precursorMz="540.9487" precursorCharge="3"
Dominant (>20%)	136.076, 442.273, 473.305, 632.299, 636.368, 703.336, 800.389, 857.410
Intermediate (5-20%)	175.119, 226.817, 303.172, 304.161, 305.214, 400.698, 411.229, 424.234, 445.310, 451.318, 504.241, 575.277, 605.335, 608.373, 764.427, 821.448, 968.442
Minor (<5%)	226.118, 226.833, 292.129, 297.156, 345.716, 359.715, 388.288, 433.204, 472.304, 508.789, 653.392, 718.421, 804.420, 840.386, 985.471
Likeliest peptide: (tmtpro)-PAYQGPAGAAEER
Confidence: confident
Modifications: a TMTpro tag on the N-terminus | Theoretical neutral mass: 1619.8228 Da | Bonds covered: 11 of 12 | Taxon: Bdellovibrio bacteriovorus
Fragment annotation:
imm(Y)	136.08
y1	175.12
GPA internal	226.12
YQ internal	292.13
PAGA internal	297.16
y2	304.16
whole tag	305.21
y8++	400.70
y3	433.20
a2	445.31
b2	473.31
y4	504.24
y5	575.28
a3	608.37
y6	632.30
b3	636.37
y7	703.34
b4	764.43
y8	800.39
b5-NH3	804.42
b5	821.45
y9-NH3	840.39
y9	857.41
y10-NH3	968.44
y10	985.47

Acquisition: Digested with trypsin. The instrument was Orbitrap Fusion Lumos.